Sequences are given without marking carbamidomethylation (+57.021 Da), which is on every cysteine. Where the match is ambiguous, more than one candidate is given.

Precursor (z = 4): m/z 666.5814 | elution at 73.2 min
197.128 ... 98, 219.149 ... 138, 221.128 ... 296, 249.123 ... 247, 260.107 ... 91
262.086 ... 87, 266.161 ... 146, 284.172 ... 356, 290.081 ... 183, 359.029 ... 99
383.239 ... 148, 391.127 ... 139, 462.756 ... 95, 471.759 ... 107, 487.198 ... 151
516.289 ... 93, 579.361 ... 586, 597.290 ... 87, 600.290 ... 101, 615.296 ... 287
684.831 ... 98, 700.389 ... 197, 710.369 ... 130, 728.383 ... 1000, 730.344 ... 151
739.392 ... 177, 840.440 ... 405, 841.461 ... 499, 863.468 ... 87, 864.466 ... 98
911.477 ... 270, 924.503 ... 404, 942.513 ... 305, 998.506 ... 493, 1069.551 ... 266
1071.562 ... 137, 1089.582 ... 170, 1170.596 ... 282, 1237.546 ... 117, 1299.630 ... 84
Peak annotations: no assignments
Peptide matches: no confident match
Precursor neutral mass: 2662.296 Da

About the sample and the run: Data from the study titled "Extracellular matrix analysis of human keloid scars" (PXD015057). The sample under study is from Homo sapiens. The sample: material: dermis (de-epithelialized skin); extract: 0.5 M sodium chloride (loosely bound ECM fraction). Cleavage enzyme: trypsin. Which instrument? Q Exactive.